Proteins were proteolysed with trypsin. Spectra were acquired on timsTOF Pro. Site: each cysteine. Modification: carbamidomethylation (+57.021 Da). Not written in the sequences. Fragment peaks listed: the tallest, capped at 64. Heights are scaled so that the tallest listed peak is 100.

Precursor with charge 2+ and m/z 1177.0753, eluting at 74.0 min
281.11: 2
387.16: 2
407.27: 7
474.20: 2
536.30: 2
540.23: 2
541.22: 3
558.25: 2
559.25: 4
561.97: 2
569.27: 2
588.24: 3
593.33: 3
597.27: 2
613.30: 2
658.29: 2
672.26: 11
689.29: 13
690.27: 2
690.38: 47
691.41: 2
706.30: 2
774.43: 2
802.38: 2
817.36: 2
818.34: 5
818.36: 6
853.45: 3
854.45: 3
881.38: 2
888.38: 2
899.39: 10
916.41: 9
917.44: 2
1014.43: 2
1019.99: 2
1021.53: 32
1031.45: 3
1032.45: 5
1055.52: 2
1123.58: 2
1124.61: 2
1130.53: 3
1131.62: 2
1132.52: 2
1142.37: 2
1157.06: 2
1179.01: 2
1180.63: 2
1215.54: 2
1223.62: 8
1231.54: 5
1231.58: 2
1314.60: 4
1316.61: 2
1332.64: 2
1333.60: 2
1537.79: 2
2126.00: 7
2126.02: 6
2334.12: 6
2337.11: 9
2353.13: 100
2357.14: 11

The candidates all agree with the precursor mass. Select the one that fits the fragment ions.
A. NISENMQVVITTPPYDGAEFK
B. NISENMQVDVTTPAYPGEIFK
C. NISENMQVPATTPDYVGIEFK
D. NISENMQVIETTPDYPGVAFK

It's B: NISENMQVDVTTPAYPGEIFK.

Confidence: 99%
Assigned peaks: p+ = 2353.13, y_6+ = 690.38, y_9+ = 1021.53, b_6+ = 689.29, b_6-NH3+ = 672.26, b_8-NH3+ = 899.39, b_8+ = 916.41, y_11+ = 1223.62, y_3+ = 407.27, y_19+ = 2126.02, b_11+ = 1231.54, b_12-H2O+ = 1314.60, b_10+ = 1130.53, y_7+ isotope = 854.45, y_7+ = 853.45, b_5-NH3+ = 541.22, b_9+ = 1031.45, y_5+ = 593.33, y_18++ = 1019.99, b_9-NH3+ = 1014.43, internal-MQVD = 474.20, b_7+ = 817.36, y_4+ = 536.30, b_5+ = 558.25